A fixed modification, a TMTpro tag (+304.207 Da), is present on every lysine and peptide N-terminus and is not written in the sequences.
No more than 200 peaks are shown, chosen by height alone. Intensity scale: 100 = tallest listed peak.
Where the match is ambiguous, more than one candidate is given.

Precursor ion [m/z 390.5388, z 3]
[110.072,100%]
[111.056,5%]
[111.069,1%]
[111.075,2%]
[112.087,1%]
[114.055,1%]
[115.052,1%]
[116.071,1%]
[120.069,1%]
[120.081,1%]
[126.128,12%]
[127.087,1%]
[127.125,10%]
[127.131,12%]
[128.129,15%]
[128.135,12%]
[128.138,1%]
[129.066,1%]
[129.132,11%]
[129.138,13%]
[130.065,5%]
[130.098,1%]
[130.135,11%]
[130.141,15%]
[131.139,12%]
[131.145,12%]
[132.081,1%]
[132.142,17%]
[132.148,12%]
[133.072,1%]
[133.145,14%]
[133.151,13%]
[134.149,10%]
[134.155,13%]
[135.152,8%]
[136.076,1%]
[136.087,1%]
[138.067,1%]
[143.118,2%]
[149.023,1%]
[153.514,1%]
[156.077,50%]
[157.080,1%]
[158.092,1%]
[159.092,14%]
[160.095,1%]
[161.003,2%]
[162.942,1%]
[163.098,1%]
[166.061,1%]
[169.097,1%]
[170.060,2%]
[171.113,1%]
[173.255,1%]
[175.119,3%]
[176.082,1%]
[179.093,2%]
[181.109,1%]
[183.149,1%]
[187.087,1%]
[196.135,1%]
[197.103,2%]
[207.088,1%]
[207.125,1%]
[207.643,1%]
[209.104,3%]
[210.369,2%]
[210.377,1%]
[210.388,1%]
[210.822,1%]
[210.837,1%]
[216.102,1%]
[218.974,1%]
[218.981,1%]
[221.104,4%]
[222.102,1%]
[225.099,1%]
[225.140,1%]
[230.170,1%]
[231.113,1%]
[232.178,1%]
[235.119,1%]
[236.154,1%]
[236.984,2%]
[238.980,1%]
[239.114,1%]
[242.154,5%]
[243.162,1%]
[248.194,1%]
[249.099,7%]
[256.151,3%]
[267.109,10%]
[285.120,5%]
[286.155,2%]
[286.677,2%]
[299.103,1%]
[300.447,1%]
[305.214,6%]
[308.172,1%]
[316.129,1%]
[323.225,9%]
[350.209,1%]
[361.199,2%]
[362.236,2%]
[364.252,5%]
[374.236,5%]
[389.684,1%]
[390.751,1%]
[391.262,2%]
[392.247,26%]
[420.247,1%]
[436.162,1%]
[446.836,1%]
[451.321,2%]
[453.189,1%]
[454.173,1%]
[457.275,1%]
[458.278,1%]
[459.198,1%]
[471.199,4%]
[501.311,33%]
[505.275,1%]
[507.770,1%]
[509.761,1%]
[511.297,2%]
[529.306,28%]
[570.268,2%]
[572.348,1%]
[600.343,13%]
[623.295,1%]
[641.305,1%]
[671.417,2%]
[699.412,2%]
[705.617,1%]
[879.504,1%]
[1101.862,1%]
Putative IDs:
  SHAVWEH 99%
Precursor error: -0.4 ppm; Bonds covered: 6 of 6; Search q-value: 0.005; From protein: Myomesin-3 (MYOM3, Q5VTT5); Residues: 162-168; Species: Homo sapiens
Peaks accounted for: H immonium = 110.072, y(1) = 156.077, a(2) = 501.311, b(2) = 529.306, b(1) = 392.247, tag reporter = 132.142, tag reporter = 128.129, tag reporter = 130.141, tag reporter = 133.145, W immonium = 159.092, tag reporter = 134.155, b(3) = 600.343, tag reporter = 129.138, tag reporter = 133.151, tag reporter = 127.131, tag reporter = 128.135, tag reporter = 131.145, tag reporter = 126.128, tag reporter = 132.148, tag reporter = 131.139, tag reporter = 130.135, tag reporter = 129.132, y(2)-H2O = 267.109, tag reporter = 127.125, tag reporter = 134.149, tag reporter = 135.152, whole tag = 305.214, y(2) = 285.120, a(1) = 364.252, y(3) = 471.199, b(2)-H2O++ = 256.151, int HA = 209.104, a(4) = 671.417, int AV-CO = 143.118, H immonium 13C = 111.075, y(4) = 570.268, b(2)-H2O = 511.297, b(4) = 699.412, int VW = 286.155, int WE = 316.129, y(1) 13C = 157.080, b(4)++ = 350.209, int AV = 171.113, y(5) = 641.305, a(3) = 572.348, y(5)-H2O = 623.295, int HA-CO = 181.109, int HAV = 308.172, y(3)-H2O = 453.189, W immonium 13C = 160.095, b(6)++ = 507.770, tag reporter = 128.138, y(1)-H2O = 138.067

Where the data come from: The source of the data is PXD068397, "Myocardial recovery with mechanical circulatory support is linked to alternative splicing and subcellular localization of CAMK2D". Source organism: Homo sapiens. Digestion was done with trypsin. The measurements were made on Q Exactive HF-X. Fragments with a clear isotope pattern were recalculated as singly charged ions.